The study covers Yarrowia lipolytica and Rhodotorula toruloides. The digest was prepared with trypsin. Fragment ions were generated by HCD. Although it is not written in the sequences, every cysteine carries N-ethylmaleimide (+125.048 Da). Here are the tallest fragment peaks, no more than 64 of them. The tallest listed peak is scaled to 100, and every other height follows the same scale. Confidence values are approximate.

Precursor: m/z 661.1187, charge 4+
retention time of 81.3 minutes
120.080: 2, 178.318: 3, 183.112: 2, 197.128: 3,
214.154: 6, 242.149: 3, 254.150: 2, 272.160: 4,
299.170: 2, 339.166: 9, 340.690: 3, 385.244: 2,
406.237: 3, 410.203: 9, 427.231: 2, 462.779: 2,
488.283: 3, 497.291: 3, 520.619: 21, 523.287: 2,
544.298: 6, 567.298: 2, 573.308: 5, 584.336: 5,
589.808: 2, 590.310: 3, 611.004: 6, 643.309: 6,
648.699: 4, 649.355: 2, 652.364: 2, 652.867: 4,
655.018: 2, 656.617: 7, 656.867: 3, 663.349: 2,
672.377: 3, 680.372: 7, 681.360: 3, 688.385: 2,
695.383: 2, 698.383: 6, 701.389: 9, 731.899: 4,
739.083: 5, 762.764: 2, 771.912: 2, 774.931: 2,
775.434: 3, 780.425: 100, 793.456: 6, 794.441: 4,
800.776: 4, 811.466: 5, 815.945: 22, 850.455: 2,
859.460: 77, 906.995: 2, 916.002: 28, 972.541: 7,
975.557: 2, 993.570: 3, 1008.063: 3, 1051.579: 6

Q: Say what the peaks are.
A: 584.336 y10 2+; 652.867 y11 2+; 688.385 y12 2+; 731.899 y13 2+; 780.425 y14 2+; 520.619 y14 3+; 815.945 y15 2+; 544.298 y15 3+; 859.460 y16 2+; 573.308 y16 3+; 916.002 y17 2+; 611.004 y17 3+; 972.541 y18 2+; 648.699 y18 3+; 1008.063 y19 2+; 672.377 y19 3+; 1051.579 y20 2+; 701.389 y20 3+; 739.083 y21 3+; 762.764 y22 3+; 800.776 y23 3+; 242.149 b2; 427.231 b4; 698.383 b7; 811.466 b8; 771.912 y14-NH3 2+; 850.455 y16-H2O 2+; 906.995 y17-H2O 2+; 339.166 b3-NH3; 410.203 b4-NH3; 523.287 b5-NH3; 680.372 b7-H2O; 681.360 b7-NH3; 793.456 b8-H2O; 794.441 b8-NH3; 993.570 b10-H2O; 214.154 a2; 656.617 prec-H2O 4+; 656.867 prec-NH3 4+; 254.150 internal ALS-H2O; 272.160 internal ALS; 299.170 internal LNA; 385.244 internal LSAL; 120.080 imm(F)

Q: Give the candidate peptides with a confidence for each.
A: QLNALSALLSAPSAHPRPSTPLRPF 99%

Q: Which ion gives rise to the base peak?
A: Identity of m/z 780.425: y14 2+ - the last 14 residues (PSAHPRPSTPLRPF), charge 2+.

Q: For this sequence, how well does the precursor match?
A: The computed m/z is 661.1198; the error is therefore -1.6 ppm.